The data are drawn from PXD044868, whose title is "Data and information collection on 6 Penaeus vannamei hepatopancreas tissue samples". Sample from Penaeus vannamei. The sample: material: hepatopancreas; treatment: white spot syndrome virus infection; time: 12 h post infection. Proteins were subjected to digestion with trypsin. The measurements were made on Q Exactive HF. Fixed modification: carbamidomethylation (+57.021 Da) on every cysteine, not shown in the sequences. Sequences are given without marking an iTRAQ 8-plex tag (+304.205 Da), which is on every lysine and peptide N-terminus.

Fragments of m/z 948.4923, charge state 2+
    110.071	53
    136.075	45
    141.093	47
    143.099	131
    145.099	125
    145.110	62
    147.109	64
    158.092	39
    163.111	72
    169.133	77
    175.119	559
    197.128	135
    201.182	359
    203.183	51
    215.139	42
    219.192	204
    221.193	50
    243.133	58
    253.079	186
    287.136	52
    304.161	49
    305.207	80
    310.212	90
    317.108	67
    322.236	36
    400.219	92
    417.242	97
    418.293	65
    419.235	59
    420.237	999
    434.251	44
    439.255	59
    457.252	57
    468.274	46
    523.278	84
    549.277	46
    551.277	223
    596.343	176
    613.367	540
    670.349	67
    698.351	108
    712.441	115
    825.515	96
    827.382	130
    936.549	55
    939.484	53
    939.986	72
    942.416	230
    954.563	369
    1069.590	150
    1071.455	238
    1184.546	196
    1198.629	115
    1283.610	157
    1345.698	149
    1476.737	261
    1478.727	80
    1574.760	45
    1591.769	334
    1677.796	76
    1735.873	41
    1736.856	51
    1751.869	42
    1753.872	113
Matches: {"DMFEDELVPVLER": "99%"}
Mods: only the fixed ones
Theoretical neutral mass: 1894.9653 Da
Precursor error: +2.5 ppm
Explained intensity: 69%
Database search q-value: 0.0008
Source protein: Putative RNA-binding protein 47 isoform X6 (C7M84_021693, A0A3R7PBM7)
Position in protein: 79-91
Stretches of unproven order: P9-V10
Matched peaks: {"175.12": "y1", "304.16": "y2", "417.24": "y3", "613.37": "y5", "712.44": "y6", "825.52": "y7", "954.56": "y8", "1069.59": "y9", "1198.63": "y10", "1345.70": "y11", "1476.74": "y12", "420.24": "b1", "551.28": "b2", "698.35": "b3", "827.38": "b4", "942.42": "b5", "1071.46": "b6", "1184.55": "b7", "1283.61": "b8", "158.09": "y1-17", "287.14": "y2-17", "400.22": "y3-17", "596.34": "y5-17", "936.55": "y8-18", "523.28": "a2", "670.35": "a3", "939.48": "prec-18^2", "939.99": "prec-17^2", "169.13": "internal VP-28", "197.13": "internal VP", "215.14": "internal EL-28", "243.13": "internal EL", "310.21": "internal LVP", "439.26": "internal ELVP"}